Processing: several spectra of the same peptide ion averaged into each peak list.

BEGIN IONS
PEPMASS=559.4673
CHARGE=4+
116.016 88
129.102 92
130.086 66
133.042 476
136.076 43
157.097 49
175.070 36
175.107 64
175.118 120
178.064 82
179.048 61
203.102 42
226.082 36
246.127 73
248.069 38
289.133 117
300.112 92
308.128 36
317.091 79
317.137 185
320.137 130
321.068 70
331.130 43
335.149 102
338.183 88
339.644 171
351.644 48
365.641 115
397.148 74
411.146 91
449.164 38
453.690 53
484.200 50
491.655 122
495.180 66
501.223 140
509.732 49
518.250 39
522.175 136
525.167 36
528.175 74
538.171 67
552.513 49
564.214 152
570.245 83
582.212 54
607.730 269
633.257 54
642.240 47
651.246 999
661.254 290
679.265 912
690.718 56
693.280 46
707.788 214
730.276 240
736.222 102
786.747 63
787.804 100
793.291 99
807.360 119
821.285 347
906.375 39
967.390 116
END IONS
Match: C[Carbamidomethyl]RPSC[Carbamidomethyl]C[Carbamidomethyl]ISSC[Carbamidomethyl]C[Carbamidomethyl]KPSC[Carbamidomethyl]C[Carbamidomethyl]R (99%)
Modifications: carbamidomethylation on C1, carbamidomethylation on C5, carbamidomethylation on C6, carbamidomethylation on C10, carbamidomethylation on C11, carbamidomethylation on C15 and carbamidomethylation on C16 | Cleavages seen: 14 of 16 | Taxon: Homo sapiens
Peaks accounted for:
175.118  y1
335.149  y2
495.180  y3
582.212  y4
679.265  y5
807.360  y6
967.390  y7
484.200  y7(2+)
564.214  y8(2+)
607.730  y9(2+)
651.246  y10(2+)
707.788  y11(2+)
787.804  y12(2+)
317.137  b2
501.223  b4
661.254  b5
331.130  b5(2+)
821.285  b6
411.146  b6(2+)
642.240  y10-H2O(2+)
300.112  b2-NH3
133.042  a1
633.257  a5
793.291  a6
175.070  SS internal
248.069  SC[Carbamidomethyl] internal
289.133  C[Carbamidomethyl]K internal
321.068  C[Carbamidomethyl]C[Carbamidomethyl] internal
449.164  C[Carbamidomethyl]C[Carbamidomethyl]K internal

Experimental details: The sample material stems from Homo sapiens. Tandem mass spectra were obtained by HCD.